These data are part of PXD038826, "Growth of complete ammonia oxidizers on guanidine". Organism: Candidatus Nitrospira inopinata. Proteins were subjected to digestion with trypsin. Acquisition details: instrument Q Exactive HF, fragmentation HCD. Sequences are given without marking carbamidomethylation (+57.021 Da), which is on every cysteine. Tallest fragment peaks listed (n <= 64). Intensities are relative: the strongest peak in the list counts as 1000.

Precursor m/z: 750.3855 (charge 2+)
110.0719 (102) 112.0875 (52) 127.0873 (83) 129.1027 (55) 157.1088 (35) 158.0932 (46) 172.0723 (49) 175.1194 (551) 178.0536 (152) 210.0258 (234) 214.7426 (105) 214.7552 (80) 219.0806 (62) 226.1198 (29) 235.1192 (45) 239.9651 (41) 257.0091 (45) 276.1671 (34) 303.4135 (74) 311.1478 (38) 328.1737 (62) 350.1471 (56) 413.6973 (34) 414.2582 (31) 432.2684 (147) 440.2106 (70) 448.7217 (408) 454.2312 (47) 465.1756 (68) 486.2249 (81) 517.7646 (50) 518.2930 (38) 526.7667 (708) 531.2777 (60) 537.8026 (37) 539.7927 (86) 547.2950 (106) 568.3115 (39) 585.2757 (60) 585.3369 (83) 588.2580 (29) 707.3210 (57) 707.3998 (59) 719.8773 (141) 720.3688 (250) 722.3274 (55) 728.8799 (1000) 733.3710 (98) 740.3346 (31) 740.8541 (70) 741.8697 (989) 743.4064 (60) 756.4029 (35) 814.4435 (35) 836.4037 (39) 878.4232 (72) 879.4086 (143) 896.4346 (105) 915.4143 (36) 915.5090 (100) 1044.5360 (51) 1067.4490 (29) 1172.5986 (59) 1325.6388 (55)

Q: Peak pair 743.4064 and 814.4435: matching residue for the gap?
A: The gap equals 71.0371 and corresponds to alanine (A), which has a residue mass of 71.0371.

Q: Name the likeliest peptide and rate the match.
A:
#1 [Carbamyl]-QRQETASAPLAER	probable, 90%

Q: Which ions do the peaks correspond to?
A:
175.1194  y1
585.3369  y5
743.4064  y7
814.4435  y8
1044.5360  y10
1172.5986  y11
172.0723  b1
328.1737  b2
585.2757  b4
1325.6388  b12
157.1088  y1-18
158.0932  y1-17
568.3115  y5-17
311.1478  b2-17
740.3346  b6-17
413.6973  b7-18(2+)
741.8697  precursor-17(2+)
112.0875  imm(R-17)

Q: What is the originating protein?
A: Replication-associated recombination protein A (rarA, A0A0S4KUE5), residues 16 to 28.

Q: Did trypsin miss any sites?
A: Yes, 1: after R2.

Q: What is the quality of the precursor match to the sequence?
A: The expected m/z is 750.3817, making the error +5.1 ppm.